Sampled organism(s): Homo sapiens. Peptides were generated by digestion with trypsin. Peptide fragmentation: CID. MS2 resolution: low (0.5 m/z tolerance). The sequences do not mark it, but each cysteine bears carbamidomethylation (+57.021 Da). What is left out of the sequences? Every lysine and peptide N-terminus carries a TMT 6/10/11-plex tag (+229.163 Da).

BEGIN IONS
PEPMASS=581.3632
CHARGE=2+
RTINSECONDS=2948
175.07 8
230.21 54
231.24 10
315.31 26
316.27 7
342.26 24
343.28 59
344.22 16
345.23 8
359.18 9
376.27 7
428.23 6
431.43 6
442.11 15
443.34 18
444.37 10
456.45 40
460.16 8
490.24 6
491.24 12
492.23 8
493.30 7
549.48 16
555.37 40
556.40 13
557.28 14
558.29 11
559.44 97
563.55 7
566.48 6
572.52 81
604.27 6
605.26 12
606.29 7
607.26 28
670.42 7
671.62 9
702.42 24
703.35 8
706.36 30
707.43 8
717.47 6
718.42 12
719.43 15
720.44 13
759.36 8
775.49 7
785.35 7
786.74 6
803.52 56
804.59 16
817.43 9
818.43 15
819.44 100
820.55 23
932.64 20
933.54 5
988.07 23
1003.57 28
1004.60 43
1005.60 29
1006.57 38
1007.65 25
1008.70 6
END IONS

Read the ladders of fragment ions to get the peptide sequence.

The 2+ precursor ion, m/z 581.3632, has neutral mass 1160.712 Da.

We read the y series from the C-terminus, starting from water plus a proton (19.018):
y1 175.07: +156.05 = R
y3 359.18: +184.11 = possibly A + L/I, or P + S
y4 460.16: +100.98 = T
y5 607.26: +147.10 = F
y6 706.36: +99.10 = V
y7 819.44: +113.08 = L/I
From the end of the y ladder to the whole peptide (MH+): 342.28 = L/I with the terminal +229.16

The b series is read from the N-terminus and starts from a proton (1.007):
b1 343.28: +342.27 = L/I with the terminal +229.16
b2 456.45: +113.17 = L/I
b3 555.37: +98.92 = V
b4 702.42: +147.05 = F
b5 803.52: +101.10 = T
MH+ minus water minus the last b ion: 340.19 = an unassigned stretch

These steps get as far as LLVFT(184.11 Da)R, leaving the gaps open. L = Leu or Ile.

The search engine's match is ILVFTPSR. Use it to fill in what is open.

PS weighs 184.085, for the gap of 184.11.
Whole peptide: calculated 1160.712 Da, measured 1160.712.

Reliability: 0.99
What each peak is: 175.07 is y1, 315.31 is a1, 343.28 is b1, 359.18 is y3, 428.23 is a2, 456.45 is b2, 460.16 is y4, 555.37 is b3, 556.40 is b3 isotope, 572.52 is parent-H2O^2+, 607.26 is y5, 702.42 is b4, 703.35 is b4 isotope, 706.36 is y6, 707.43 is y6 isotope, 775.49 is a5, 785.35 is b5-H2O, 803.52 is b5, 804.59 is b5 isotope, 819.44 is y7, 820.55 is y7 isotope